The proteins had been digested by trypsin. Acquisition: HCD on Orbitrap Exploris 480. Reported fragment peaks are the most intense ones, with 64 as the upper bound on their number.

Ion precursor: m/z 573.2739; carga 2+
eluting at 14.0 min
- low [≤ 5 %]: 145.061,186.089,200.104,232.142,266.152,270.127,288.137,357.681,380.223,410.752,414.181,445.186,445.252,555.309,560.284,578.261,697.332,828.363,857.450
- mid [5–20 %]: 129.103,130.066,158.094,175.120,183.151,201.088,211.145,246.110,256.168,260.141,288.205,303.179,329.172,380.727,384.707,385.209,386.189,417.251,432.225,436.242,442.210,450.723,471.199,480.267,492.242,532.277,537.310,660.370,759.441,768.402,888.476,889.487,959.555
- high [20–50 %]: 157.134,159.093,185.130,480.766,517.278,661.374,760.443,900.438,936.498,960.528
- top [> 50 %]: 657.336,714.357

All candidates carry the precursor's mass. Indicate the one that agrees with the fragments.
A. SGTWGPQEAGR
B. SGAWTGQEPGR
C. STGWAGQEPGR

A, sequence SGTWGPQEAGR. Matched b and y ions per candidate: 13 for A, 3 for B and 7 for C.

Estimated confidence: 99%
Interpreted peaks: 175.12 y1+ | 232.14 y2+ | 303.18 y3+ | 432.23 y4+ | 560.28 y5+ | 657.34 y6+ | 329.17 y6++ | 714.36 y7+ | 357.68 y7++ | 900.44 y8+ | 450.72 y8++ | 145.06 b2+ | 246.11 b3+ | 158.09 y1-NH3+ | 697.33 y7-NH3+ | 442.21 y8-NH3++ | 492.24 y9-H2O++ | 414.18 b4-H2O+ | 471.20 b5-H2O+ | 159.09 imm. W
Probable co-eluting peptide: ALAEVKDEIR, 2+, precursor 572.33. Ions: 185.13 b2+ | 256.17 b3+ | 288.21 y2+ | 385.21 b4+ | 417.25 y3+ | 532.28 y4+ | 660.37 y5+ | 759.44 y6+